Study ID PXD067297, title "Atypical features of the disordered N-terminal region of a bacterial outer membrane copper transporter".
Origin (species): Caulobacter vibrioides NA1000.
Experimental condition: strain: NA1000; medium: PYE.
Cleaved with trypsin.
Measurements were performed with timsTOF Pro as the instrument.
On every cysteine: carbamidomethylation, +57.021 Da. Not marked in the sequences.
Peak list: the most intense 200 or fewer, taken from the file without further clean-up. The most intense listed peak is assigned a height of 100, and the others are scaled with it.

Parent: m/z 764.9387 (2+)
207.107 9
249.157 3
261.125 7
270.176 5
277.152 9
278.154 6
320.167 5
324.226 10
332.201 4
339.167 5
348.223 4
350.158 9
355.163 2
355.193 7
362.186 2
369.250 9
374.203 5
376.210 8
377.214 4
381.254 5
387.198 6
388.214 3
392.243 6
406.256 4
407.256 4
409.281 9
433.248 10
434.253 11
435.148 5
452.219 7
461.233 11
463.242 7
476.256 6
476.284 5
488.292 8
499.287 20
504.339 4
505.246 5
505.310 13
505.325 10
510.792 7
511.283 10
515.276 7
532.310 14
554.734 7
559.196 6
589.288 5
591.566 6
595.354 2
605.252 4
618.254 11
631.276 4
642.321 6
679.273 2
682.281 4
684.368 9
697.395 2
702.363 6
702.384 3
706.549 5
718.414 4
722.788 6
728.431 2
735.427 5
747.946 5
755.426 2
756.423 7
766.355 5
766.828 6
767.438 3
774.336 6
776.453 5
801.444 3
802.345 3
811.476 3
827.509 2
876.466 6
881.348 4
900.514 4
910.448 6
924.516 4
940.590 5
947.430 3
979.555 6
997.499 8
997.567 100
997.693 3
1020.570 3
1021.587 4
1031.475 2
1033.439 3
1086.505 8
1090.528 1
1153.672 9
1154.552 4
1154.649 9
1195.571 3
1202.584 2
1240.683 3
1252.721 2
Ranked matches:
- LYVGVPVVIGAGGAEK (confidence 99%)
Modifications: none
Molecular formula: C71H117N17O20
Monoisotopic mass: 1527.8661 Da
Intensity explained: 37%
Backbone bonds with an ion: 9 of 15
Precursor neutral mass: 1527.863 Da
Specificity: one end was not made by the enzyme
Order not fixed by the main ion series: L1-Y2, G10-A11, G12-K16
Ions assigned: y(11) 997.567, y(11) 2+ 499.287, b(5) 532.310, y(5) 461.233, b(4) 433.248, y(8)-H2O 684.368, int VVIG 369.250, int PVVI 409.281, b(2) 277.152, y(13) 1153.672, parent-NH3 2+ 756.423, y(11)-H2O 979.555, y(7) 589.288, b(9) 940.590, a(3) 348.223, y(10) 900.514, y(8) 702.384, a(2) 249.157, y(9) 801.444, y(14) 1252.721, b(7) 728.431, b(8) 827.509